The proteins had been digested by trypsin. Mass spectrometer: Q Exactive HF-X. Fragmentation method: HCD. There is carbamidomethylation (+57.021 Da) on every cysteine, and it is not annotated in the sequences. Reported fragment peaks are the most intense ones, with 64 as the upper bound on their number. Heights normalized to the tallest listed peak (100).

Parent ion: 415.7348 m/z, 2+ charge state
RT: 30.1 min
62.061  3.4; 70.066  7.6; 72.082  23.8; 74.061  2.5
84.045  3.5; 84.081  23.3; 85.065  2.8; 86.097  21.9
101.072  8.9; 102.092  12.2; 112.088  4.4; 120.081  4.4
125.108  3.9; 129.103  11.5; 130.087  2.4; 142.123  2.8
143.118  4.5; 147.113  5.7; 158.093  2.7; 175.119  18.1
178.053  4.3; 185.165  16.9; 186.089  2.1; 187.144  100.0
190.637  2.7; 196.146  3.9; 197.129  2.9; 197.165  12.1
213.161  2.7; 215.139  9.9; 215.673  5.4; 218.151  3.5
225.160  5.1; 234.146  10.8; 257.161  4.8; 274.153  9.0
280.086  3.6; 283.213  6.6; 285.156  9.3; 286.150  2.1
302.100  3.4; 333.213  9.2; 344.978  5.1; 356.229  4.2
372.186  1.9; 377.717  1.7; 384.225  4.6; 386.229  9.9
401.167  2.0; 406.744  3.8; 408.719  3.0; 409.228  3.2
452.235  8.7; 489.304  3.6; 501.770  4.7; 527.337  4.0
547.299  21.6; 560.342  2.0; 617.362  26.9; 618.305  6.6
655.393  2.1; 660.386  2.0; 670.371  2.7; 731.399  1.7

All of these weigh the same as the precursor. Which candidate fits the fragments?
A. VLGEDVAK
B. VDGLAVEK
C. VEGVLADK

Answer: A
A count of matched b and y ions gives 5 for A, 2 for B and 2 for C.

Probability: 0.95
Marked peaks: Imm-V = 72.082 | Imm-E-18 = 84.045 | Imm-K-17 = 84.081 | Imm-L/I = 86.097 | y1-18 = 129.103 | y1-17 = 130.087 | y1 = 147.113 | a2 = 185.165 | b2 = 213.161 | y2 = 218.151 | y6 = 618.305 | y7 = 731.399
Another precursor seems to contribute: TIGAGVVSK (2+), giving b2 = 215.139 | y2 = 234.146 | y3 = 333.213 | y5 = 489.304 | y6 = 560.342 | y7 = 617.362